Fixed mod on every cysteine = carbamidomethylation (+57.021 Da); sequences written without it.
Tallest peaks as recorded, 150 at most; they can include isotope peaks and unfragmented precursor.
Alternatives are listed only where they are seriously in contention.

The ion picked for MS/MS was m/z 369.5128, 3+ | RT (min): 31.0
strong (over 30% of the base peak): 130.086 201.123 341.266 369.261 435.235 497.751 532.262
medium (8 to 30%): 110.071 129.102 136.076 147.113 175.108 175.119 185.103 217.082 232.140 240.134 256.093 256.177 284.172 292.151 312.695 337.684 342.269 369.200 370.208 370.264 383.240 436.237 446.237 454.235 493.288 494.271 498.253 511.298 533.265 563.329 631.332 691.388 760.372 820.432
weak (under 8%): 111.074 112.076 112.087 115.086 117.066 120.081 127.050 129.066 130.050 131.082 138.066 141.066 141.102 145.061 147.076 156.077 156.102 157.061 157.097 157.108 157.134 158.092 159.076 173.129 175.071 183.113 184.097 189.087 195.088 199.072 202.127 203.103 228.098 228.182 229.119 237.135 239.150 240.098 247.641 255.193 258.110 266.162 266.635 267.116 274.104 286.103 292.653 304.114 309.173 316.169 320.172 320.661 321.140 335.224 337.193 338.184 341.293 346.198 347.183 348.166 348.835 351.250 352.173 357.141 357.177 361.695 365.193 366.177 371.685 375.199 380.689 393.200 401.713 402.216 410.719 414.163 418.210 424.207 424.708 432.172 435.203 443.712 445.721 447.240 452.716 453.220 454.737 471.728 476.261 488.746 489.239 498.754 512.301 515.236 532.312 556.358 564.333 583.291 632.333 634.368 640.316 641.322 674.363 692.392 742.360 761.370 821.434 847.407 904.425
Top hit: TTGSEVYHGR [secure]
Molecular formula: C46H71N15O17 | Calculated monoisotopic mass: 1105.5152 Da | Precursor error: +1.2 ppm | Explained intensity: 18% | Measured neutral mass: 1105.517 Da | Termini: one end was not made by the enzyme | Residues whose order the peaks leave open: none
Marked peaks:
* 175.119 = y1 +R
* 232.140 = y2 +G
* 185.103 = y3 2+ +H
* 532.262 = y4 +Y
* 266.635 = y4 2+
* 631.332 = y5 +V
* 316.169 = y5 2+
* 760.372 = y6 +E
* 380.689 = y6 2+
* 847.407 = y7 +S
* 424.207 = y7 2+
* 904.425 = y8 +G
* 452.716 = y8 2+
* 203.103 = b2 +TT
* 157.108 = y1-H2O
* 158.092 = y1-NH3
* 352.173 = y3-NH3
* 515.236 = y4-NH3
* 742.360 = y6-H2O
* 371.685 = y6-H2O 2+
* 443.712 = y8-H2O 2+
* 175.108 = a2
* 110.071 = imm(H)
* 112.087 = imm(R-NH3)
* 136.076 = imm(Y)
* 111.074 = imm(H) iso1
* 424.708 = y7 2+ iso1
* 453.220 = y8 2+ iso1
* 533.265 = y4 iso1
* 632.333 = y5 iso1
* 761.370 = y6 iso1

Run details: The peptides come from proteins digested with trypsin. Fragment spectra were generated by HCD and measured on Orbitrap Exploris 480.